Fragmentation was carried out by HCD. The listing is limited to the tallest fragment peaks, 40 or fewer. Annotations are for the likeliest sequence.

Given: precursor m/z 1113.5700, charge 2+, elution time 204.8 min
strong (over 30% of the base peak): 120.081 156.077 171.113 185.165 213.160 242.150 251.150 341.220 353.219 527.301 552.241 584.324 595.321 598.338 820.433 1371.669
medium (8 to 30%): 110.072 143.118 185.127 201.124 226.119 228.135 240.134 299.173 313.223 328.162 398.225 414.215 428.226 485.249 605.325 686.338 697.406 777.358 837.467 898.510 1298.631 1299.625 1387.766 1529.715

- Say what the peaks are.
  110.072: imm H, 143.118: a2, 156.077: y1, 171.113: b2, 226.119: PQ internal, 228.135: GIG internal, 242.150: b3, 313.223: a4, 328.162: y3, 341.220: b4, 414.215: AVWG internal, 527.301: b5, 552.241: PGGPQD internal, 584.324: b6, 595.321: y6, 686.338: y14++, 697.406: b7, 820.433: y8, 837.467: b9-H2O, 1371.669: y14

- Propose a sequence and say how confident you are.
  AVAVWGIGTPGGPQDPQPGLTAH (99%)